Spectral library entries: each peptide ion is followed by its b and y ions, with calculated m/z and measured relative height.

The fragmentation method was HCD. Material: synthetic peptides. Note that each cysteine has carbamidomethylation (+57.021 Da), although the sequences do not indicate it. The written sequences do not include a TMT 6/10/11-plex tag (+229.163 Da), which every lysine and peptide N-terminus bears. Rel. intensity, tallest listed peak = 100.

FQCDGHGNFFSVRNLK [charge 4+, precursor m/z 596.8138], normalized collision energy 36
376.28=16.0(y1) 377.24=5.0(b1) 429.79=2.0(y5^2) 473.31=5.0(y6^2) 487.72=10.0(b6^2) 489.36=5.0(y2) 505.30=11.0(b2) 516.23=9.0(b7^2)
516.63=14.0(y11^3) 535.63=8.0(y12^3) 546.84=12.0(y7^2) 573.25=9.0(b8^2) 594.62=1.0(b13^3) 603.40=9.0(y3) 620.37=14.0(y8^2) 646.79=5.0(b9^2)
665.33=5.0(b3) 670.33=1.0(b15^3) 677.40=23.0(y9^2) 705.91=100.0(y10^2) 720.32=2.0(b10^2) 763.84=1.0(b11^2) 774.44=7.0(y11^2) 780.35=32.0(b4)
802.95=8.0(y12^2) 837.38=40.0(b5) 860.46=3.0(y13^2) 940.48=3.0(y14^2)

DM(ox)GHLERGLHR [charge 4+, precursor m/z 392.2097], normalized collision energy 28
175.12=32.2(y1) 312.18=3.6(y2) 319.70=7.1(y5^2) 339.86=25.0(y8^3) 343.66=10.7(b4^2) 345.20=39.3(b1) 358.87=7.1(y9^3) 384.22=25.0(y6^2)
407.88=17.9(y10^3) 440.76=100.0(y7^2) 464.57=7.1(b10^3) 482.28=3.6(y4) 509.29=21.4(y8^2) 537.80=7.1(y9^2) 549.25=7.1(b3) 627.83=7.1(b9^2)

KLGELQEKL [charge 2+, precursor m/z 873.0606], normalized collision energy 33
443.79=5.0(b4^2) 489.36=47.0(y2) 587.43=58.0(b1) 618.40=17.0(y3) 628.88=9.0(b7^2) 700.51=26.0(b2) 746.46=12.0(y4) 757.53=6.0(b3)
807.51=100.0(b8^2) 859.55=30.0(y5) 886.58=33.0(b4) 988.59=5.0(y6) 999.66=14.0(b5) 1045.61=28.0(y7) 1127.72=13.0(b6) 1158.69=32.0(y8)
1256.76=28.0(b7)

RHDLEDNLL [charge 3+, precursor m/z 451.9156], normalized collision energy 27
132.10=14.0(y1) 245.19=2.0(y2) 319.68=3.0(b3^2) 440.75=4.0(b5^2) 498.26=21.0(b6^2) 555.28=100.0(b7^2) 603.30=5.0(y5) 611.82=22.0(b8^2)
1109.55=2.0(b7)

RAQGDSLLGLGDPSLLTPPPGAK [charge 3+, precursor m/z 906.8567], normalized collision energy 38
301.20=25.0(y4^2) 349.72=61.0(y5^2) 376.28=11.0(y1) 379.21=9.0(b5^2) 386.27=2.0(b1) 398.25=38.0(y6^2) 422.73=2.0(b6^2) 447.31=5.0(y2)
448.77=1.0(y7^2) 479.27=5.0(b7^2) 504.33=13.0(y3) 535.81=7.0(b8^2) 564.32=12.0(b9^2) 585.37=1.0(b3) 601.39=57.0(y4) 620.86=9.0(b10^2)
649.37=5.0(b11^2) 698.44=62.0(y5) 706.89=100.0(b12^2) 755.41=6.0(b13^2) 757.42=17.0(b5) 795.49=70.0(y6) 798.93=23.0(b14^2) 844.45=1.0(b6)
855.47=12.0(b15^2) 896.54=9.0(y7) 912.01=6.0(b16^2) 957.53=3.0(b7) 962.54=2.0(b17^2) 1009.62=2.0(y8) 1070.62=4.0(b8) 1127.64=4.0(b9)
1240.72=2.0(b10) 1297.74=2.0(b11) 1412.77=18.0(b12)

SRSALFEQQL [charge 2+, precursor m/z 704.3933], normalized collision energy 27
132.10=2.0(y1) 260.16=9.0(y2) 388.22=4.0(y3) 446.27=4.0(b6^2) 510.79=31.0(b7^2) 574.82=29.0(b8^2) 631.37=2.0(b4) 638.85=100.0(b9^2)
744.46=6.0(b5) 891.52=5.0(b6) 1020.57=16.0(b7) 1148.63=16.0(b8)

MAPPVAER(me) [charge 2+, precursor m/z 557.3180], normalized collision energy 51
189.13=68.0(y1) 318.18=3.0(y2) 361.21=54.0(b1) 389.21=4.0(y3) 432.25=100.0(b2) 488.28=2.0(y4) 529.30=8.0(b3) 585.34=5.0(y5)
682.39=4.0(y6) 725.42=1.0(b5) 753.43=1.0(y7)

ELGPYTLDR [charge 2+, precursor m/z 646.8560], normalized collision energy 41
175.12=100.0(y1) 290.15=11.0(y2) 334.17=3.0(y5^2) 359.21=61.0(b1) 403.23=10.0(y3) 472.30=24.0(b2) 504.28=8.0(y4) 529.32=74.0(b3)
626.37=6.0(b4) 667.34=2.0(y5) 764.39=7.0(y6) 789.43=21.0(b5) 821.42=15.0(y7) 890.48=11.0(b6) 934.50=22.0(y8) 1118.59=9.0(b8)

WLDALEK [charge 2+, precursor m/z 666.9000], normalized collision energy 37
376.28=62.0(y1) 416.25=72.0(b1) 505.32=36.0(y2) 529.33=28.0(b2) 618.40=23.0(y3) 644.36=100.0(b3) 689.44=77.0(y4) 715.40=29.0(b4)
804.47=33.0(y5) 828.48=19.0(b5) 917.55=34.0(y6) 957.52=16.0(b6)

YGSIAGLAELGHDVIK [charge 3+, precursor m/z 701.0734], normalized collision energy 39
376.28=100.0(y1) 393.23=13.0(b1) 420.76=61.0(y5^2) 449.27=20.0(y6^2) 450.26=7.0(b2) 489.36=99.0(y2) 505.81=13.0(y7^2) 537.29=23.0(b3)
570.33=4.0(y8^2) 588.43=86.0(y3) 605.85=5.0(y9^2) 650.37=33.0(b4) 690.91=3.0(y11^2) 699.88=5.0(b12^2) 703.46=100.0(y4) 721.41=34.0(b5)
726.42=3.0(y12^2) 757.40=38.0(b13^2) 778.43=99.0(b6) 806.93=8.0(b14^2) 840.51=19.0(y5) 854.99=2.0(y15^2) 891.51=38.0(b7) 897.54=38.0(y6)
962.55=31.0(b8) 1010.62=9.0(y7) 1091.59=47.0(b9) 1139.66=5.0(y8) 1204.68=13.0(b10) 1210.70=4.0(y9) 1261.70=22.0(b11) 1380.80=2.0(y11)

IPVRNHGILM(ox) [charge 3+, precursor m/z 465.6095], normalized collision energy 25
166.05=50.0(y1) 279.14=30.0(y2) 343.25=4.0(b1) 348.24=1.0(b4^2) 405.26=3.0(b5^2) 449.24=2.0(y4) 473.79=14.0(b6^2) 502.30=29.0(b7^2)
526.79=1.0(y9^2) 558.85=100.0(b8^2) 615.39=91.0(b9^2)